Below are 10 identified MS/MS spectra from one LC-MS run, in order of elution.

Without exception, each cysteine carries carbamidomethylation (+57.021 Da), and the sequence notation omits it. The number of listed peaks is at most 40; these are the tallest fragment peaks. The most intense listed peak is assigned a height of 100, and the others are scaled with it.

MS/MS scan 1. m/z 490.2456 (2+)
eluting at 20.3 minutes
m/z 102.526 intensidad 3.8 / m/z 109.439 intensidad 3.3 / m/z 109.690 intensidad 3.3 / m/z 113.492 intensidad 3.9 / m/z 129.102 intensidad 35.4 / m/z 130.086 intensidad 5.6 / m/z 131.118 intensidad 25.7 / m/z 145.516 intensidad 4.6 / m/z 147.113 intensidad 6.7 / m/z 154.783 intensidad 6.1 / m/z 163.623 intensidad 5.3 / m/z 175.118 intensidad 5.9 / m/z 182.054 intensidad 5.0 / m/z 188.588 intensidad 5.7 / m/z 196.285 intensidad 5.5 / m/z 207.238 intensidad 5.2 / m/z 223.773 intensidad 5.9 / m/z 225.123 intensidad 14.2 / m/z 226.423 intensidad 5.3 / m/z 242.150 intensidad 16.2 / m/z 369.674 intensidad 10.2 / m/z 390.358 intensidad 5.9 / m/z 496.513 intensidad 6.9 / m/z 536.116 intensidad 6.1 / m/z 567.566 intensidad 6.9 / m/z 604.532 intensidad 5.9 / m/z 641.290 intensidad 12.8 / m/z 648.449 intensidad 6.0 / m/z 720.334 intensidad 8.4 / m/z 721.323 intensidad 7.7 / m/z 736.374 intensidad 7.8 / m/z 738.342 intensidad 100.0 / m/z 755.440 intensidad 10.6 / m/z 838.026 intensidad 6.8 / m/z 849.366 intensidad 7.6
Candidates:
- LQPSEYSR, probability 90%
Modifications: none
Marked peaks:
175.118	y1
641.290	y5
738.342	y6
369.674	y6 2+
242.150	b2
720.334	y6-H2O
849.366	y7-NH3
225.123	b2-NH3

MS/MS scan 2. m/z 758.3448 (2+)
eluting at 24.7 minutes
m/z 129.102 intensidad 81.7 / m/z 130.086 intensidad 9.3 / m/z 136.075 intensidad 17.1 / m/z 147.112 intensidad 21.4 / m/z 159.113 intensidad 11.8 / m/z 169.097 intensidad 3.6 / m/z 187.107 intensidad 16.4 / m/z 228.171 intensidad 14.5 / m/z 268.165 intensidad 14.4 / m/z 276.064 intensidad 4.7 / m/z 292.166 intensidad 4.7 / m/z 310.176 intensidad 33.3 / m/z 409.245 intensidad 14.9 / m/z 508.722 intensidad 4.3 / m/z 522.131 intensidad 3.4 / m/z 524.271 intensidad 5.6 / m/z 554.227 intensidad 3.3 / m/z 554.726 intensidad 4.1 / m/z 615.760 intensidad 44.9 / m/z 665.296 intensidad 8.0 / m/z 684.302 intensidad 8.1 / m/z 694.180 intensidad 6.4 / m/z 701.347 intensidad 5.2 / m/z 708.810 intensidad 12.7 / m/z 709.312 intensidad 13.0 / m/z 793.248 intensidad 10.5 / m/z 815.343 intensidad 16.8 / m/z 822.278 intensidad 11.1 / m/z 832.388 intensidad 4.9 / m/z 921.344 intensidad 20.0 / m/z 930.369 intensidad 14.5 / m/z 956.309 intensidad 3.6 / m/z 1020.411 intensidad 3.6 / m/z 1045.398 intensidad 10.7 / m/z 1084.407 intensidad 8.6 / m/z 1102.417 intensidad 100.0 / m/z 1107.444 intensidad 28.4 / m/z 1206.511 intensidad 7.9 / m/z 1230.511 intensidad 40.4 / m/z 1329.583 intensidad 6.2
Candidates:
- VSVKGDDMCDVYK, probability 99%
Modifications: only the fixed ones
Marked peaks:
147.112	y1
310.176	y2
409.245	y3
524.271	y4
684.302	y5
815.343	y6
930.369	y7
1045.398	y8
1102.417	y9
1230.511	y10
615.760	y10 2+
1329.583	y11
665.296	y11 2+
708.810	y12 2+
187.107	b2
701.347	b7
832.388	b8
1107.444	b10
554.227	b10 2+
1206.511	b11
129.102	y1-H2O
130.086	y1-NH3
292.166	y2-H2O
1084.407	y9-H2O
169.097	b2-H2O
268.165	b3-H2O
159.113	a2
228.171	internal VK
276.064	internal CD
522.131	internal DDMC
136.075	immonium Y
554.726	b10 2+ iso1
709.312	y12 2+ iso1

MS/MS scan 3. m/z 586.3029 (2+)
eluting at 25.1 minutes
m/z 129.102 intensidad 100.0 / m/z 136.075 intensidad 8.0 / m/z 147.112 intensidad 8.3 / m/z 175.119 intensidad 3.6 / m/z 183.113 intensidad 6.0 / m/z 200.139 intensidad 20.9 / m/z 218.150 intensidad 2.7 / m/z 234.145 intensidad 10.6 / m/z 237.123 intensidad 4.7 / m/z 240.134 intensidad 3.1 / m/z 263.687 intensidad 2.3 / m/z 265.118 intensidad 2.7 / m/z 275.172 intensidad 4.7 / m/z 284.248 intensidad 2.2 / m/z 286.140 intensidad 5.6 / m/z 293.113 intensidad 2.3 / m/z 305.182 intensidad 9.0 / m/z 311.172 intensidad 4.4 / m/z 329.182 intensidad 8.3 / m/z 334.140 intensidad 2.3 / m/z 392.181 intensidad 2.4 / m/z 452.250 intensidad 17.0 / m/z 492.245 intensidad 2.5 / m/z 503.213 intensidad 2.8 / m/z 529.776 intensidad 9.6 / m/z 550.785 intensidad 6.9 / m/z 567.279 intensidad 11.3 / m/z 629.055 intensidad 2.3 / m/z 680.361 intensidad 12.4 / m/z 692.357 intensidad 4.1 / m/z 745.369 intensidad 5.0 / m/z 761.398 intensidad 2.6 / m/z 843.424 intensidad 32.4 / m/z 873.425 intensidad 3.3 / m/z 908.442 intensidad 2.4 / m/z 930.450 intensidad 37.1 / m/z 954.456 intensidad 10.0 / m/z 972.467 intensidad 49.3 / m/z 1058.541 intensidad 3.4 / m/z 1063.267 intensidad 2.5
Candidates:
- AKEYIDFASK, probability 99%
Modifications: none
Marked peaks:
147.112	y1
234.145	y2
305.182	y3
452.250	y4
567.279	y5
680.361	y6
843.424	y7
972.467	y8
550.785	y9 2+
200.139	b2
329.182	b3
492.245	b4
129.102	y1-H2O
954.456	y8-H2O
183.113	b2-NH3
311.172	b3-H2O
265.118	internal EY-CO
293.113	internal EY
334.140	internal DFA
392.181	internal YID
136.075	immonium Y
Further peaks fit a co-eluting peptide: IKGQMYYLR [z=2] - y1 175.119, y5 745.369, y6 873.425, y7 930.450, y8 1058.541

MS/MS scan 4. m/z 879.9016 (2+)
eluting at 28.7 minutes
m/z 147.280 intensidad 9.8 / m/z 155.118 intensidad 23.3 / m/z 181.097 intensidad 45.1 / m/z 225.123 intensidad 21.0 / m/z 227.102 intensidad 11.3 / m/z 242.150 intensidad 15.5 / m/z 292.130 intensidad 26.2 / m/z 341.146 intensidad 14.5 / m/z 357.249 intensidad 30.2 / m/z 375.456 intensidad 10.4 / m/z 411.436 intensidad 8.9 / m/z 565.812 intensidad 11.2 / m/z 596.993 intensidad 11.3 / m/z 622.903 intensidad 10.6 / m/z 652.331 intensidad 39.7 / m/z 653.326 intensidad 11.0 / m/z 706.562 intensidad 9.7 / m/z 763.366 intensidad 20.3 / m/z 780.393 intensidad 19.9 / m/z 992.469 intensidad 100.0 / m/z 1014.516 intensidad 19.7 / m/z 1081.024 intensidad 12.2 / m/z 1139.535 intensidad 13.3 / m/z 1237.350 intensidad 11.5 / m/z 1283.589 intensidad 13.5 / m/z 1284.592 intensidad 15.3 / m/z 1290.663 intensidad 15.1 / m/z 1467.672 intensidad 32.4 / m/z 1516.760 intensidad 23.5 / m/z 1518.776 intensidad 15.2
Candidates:
- YQPSGSFPDQPYASSK, probability 90%
Modifications: none
Marked peaks:
652.331	y6
780.393	y7
992.469	y9
1139.535	y10
1283.589	y12
1467.672	y14
292.130	b2
763.366	y7-NH3
341.146	internal PDQ
1284.592	y12 iso1

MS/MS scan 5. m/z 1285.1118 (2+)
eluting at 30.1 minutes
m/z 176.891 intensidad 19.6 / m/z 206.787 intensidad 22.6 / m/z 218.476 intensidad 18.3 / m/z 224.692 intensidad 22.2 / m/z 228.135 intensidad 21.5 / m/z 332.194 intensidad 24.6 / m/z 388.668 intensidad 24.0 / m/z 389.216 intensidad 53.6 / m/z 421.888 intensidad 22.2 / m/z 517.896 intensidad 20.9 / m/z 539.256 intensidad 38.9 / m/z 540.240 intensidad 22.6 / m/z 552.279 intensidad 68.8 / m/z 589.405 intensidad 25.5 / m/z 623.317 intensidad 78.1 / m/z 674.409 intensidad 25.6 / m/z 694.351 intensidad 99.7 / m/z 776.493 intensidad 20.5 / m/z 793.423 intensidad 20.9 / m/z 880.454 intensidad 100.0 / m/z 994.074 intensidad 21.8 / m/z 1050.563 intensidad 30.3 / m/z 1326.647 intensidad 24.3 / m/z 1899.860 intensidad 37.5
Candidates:
- INNNTIDGGGSTSSSNGISVAAYGNAK, probability 90%
Modifications: none
Marked peaks:
332.194	y3
389.216	y4
552.279	y5
623.317	y6
694.351	y7
793.423	y8
880.454	y9
1050.563	y11
1899.860	y21
228.135	b2
539.256	b5-H2O
540.240	b5-NH3

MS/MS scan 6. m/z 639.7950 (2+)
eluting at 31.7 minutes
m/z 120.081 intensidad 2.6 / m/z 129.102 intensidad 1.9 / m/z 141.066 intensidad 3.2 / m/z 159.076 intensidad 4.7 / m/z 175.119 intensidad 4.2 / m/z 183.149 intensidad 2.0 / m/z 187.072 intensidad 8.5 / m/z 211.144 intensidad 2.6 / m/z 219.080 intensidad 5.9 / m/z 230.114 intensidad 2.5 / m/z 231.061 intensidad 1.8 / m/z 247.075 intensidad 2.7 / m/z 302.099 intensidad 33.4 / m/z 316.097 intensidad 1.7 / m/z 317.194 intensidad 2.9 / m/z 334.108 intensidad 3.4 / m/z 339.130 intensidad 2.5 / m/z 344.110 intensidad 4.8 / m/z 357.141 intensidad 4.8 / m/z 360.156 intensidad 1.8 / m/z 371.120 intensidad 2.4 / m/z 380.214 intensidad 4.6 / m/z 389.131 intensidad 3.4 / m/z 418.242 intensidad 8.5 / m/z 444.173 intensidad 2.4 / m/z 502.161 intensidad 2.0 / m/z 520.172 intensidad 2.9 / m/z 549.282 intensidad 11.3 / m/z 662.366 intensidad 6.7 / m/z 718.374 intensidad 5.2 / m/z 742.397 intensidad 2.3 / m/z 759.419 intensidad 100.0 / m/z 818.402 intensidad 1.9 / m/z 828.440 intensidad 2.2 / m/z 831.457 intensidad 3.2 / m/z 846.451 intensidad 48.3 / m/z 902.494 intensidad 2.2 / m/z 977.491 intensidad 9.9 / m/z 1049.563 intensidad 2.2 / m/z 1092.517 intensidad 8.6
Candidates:
- ADDMSPLMTAAR, probability 99%
Modifications: none
Marked peaks:
175.119	y1
317.194	y3
418.242	y4
549.282	y5
662.366	y6
759.419	y7
380.214	y7 2+
846.451	y8
977.491	y9
1092.517	y10
187.072	b2
302.099	b3
520.172	b5
742.397	y7-NH3
828.440	y8-H2O
502.161	b5-H2O
159.076	a2
183.149	internal PL-CO
211.144	internal PL
219.080	internal MS
231.061	internal DD
247.075	internal DM
316.097	internal DMS-H2O
334.108	internal DMS
Further peaks fit a co-eluting peptide: QTFALGVNDVSK [z=2] - b2 230.114, y7 718.374, y8 831.457, y9 902.494, y10 1049.563

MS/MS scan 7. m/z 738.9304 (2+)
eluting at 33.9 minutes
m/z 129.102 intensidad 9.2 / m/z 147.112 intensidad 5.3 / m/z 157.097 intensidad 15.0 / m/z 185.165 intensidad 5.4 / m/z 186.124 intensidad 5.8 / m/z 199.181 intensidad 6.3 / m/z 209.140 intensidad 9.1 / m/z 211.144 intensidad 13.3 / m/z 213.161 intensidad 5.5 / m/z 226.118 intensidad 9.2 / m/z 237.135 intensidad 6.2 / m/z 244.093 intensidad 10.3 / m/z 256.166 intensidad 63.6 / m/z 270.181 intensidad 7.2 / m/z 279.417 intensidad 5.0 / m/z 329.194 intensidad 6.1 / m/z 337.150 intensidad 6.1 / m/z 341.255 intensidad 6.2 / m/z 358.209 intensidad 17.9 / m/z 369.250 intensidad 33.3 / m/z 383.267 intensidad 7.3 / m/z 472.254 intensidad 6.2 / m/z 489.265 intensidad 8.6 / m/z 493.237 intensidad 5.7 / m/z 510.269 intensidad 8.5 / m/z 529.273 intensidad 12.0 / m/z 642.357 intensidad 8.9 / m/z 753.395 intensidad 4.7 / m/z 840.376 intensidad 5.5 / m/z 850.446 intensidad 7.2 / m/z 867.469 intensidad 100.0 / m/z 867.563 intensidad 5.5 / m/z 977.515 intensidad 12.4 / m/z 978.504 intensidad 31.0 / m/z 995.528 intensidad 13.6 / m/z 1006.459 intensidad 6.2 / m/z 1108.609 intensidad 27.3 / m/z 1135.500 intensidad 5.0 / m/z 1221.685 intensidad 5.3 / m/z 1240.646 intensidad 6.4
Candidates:
- GVVLIQPQIGNPNK, probability 99%
Modifications: none
Marked peaks:
147.112	y1
358.209	y3
472.254	y4
529.273	y5
642.357	y6
867.469	y8
995.528	y9
1108.609	y10
1221.685	y11
157.097	b2
256.166	b3
369.250	b4
753.395	y7-NH3
850.446	y8-NH3
978.504	y9-NH3
129.102	a2
341.255	a4
185.165	internal VL-CO
213.161	internal VL
226.118	internal QP
510.269	internal PQIGN

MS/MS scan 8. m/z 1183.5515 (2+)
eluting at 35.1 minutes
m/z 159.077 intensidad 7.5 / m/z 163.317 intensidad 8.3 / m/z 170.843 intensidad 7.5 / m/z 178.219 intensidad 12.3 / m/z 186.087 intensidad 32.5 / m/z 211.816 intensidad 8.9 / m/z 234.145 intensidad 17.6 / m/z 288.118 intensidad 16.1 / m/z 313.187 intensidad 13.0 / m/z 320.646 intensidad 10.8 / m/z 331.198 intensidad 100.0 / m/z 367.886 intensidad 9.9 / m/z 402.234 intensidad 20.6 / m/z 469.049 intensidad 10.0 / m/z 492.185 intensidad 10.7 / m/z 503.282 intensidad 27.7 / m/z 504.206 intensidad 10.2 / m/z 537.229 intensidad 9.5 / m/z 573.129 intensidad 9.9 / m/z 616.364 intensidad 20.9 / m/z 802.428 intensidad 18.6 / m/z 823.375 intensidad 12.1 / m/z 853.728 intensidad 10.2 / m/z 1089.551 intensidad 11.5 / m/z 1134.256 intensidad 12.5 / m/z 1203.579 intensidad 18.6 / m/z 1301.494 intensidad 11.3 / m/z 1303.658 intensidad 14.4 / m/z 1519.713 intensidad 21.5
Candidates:
- ANVSAEFQGCVNDATGEITAPSK, probability 90%
Modifications: only the fixed ones
Marked peaks:
234.145	y2
331.198	y3
402.234	y4
503.282	y5
616.364	y6
802.428	y8
1089.551	y11
1203.579	y12
1519.713	y15
186.087	b2
313.187	y3-H2O
159.077	internal SA
288.118	internal SAE

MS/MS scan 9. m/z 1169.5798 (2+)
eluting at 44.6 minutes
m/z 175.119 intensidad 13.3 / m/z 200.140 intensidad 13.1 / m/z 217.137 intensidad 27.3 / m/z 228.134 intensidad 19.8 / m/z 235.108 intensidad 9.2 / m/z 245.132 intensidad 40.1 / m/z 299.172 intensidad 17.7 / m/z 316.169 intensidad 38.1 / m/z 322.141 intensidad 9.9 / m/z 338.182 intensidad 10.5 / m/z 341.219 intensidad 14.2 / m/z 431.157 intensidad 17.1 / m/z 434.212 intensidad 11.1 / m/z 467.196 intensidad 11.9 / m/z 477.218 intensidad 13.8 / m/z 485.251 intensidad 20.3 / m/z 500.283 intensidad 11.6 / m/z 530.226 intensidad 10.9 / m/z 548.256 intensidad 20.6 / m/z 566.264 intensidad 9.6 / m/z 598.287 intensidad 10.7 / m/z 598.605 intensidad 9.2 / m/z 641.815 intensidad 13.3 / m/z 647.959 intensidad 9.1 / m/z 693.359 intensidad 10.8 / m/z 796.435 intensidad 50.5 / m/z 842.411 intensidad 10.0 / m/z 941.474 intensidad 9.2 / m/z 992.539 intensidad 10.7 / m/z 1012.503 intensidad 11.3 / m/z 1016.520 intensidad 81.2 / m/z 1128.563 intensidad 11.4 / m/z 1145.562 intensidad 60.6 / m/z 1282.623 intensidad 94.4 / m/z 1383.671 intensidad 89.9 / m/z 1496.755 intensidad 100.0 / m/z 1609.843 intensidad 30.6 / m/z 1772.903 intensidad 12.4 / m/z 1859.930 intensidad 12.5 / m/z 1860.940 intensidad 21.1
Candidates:
- MLAYSYILTHEGYPTIFYR, probability 99%
Modifications: none
Marked peaks:
175.119	y1
338.182	y2
485.251	y3
796.435	y6
1016.520	y8
1145.562	y9
1282.623	y10
641.815	y10 2+
1383.671	y11
1496.755	y12
1609.843	y13
1772.903	y14
1859.930	y15
245.132	b2
316.169	b3
566.264	b5
842.411	b7
548.256	b5-H2O
217.137	a2
235.108	internal AY
322.141	internal AYS
1860.940	y15 iso1

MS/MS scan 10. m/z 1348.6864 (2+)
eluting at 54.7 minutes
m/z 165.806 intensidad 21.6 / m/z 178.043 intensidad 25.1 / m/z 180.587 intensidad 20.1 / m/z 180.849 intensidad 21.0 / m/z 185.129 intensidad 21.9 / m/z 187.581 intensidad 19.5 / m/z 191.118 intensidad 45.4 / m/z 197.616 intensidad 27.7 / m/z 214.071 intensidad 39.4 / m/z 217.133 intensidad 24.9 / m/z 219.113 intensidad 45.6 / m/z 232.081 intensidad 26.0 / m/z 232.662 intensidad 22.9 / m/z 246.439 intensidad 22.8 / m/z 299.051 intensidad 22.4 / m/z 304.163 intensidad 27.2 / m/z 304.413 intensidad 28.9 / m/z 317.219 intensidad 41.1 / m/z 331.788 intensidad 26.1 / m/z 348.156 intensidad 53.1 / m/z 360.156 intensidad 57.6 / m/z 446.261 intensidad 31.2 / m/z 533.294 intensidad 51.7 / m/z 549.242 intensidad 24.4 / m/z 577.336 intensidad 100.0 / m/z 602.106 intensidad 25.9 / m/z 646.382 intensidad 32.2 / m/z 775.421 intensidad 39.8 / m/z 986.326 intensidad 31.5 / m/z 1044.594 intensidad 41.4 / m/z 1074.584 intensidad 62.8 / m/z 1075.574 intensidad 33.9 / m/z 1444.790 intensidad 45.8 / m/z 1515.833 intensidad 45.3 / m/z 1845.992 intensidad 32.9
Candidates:
- AFEYVNQTDIASLEAGVIEISEGLK, probability 90%
Modifications: none
Marked peaks:
317.219	y3
446.261	y4
533.294	y5
646.382	y6
775.421	y7
1044.594	y10
1444.790	y14
1515.833	y15
219.113	b2
348.156	b3
191.118	a2

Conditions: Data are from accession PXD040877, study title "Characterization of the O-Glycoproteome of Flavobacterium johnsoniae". Species sampled: Flavobacterium johnsoniae UW101. Experimental condition: strain: UW101; extract: SDS-PAGE gel bands, trypsin digest. The proteins were cleaved with trypsin. Tandem mass spectra were obtained on Orbitrap Fusion Lumos.